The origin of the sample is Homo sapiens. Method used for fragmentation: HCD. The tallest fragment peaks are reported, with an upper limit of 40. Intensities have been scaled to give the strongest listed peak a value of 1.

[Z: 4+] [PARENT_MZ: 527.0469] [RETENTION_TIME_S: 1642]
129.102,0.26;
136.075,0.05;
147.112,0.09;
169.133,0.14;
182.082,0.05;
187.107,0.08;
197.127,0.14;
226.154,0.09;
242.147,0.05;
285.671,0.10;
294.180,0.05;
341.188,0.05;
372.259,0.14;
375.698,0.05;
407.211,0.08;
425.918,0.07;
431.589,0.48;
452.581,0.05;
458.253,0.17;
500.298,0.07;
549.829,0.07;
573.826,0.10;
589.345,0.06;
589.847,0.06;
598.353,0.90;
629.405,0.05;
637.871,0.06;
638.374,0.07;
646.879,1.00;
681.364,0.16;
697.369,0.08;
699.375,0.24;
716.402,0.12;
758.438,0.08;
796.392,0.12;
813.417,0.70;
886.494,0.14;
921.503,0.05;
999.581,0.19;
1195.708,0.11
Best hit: LQREATNPPVIQEEKPKK
Probability: 99%
Mods: none
Monoisotopic mass: 2104.1641 Da
Error: -2.6 ppm
Matched intensity: 85%
Bonds covered: 11 of 17
From protein: Protein disulfide-isomerase A3 (PDIA3, P30101)
Taxon: Homo sapiens
Fragment annotation:
| m/z | ion |
|---|---|
| 129.102 | y1-H2O |
| 147.112 | y1 |
| 169.133 | PV-CO internal |
| 197.127 | PV internal |
| 226.154 | KP internal |
| 242.147 | b2 |
| 294.180 | PPV internal |
| 341.188 | b6-H2O^2 |
| 372.259 | y3 |
| 407.211 | b7^2 |
| 431.589 | y11^3 |
| 500.298 | y8^2 |
| 549.829 | y9^2 |
| 589.345 | y10-H2O^2 |
| 589.847 | y10-NH3^2 |
| 598.353 | y10^2 |
| 629.405 | y5 |
| 637.871 | y11-H2O^2 |
| 638.374 | y11-NH3^2 |
| 646.879 | y11^2 |
| 681.364 | b6-H2O |
| 699.375 | b6 |
| 758.438 | y6 |
| 796.392 | b7-NH3 |
| 813.417 | b7 |
| 886.494 | y7 |
| 999.581 | y8 |
| 1195.708 | y10 |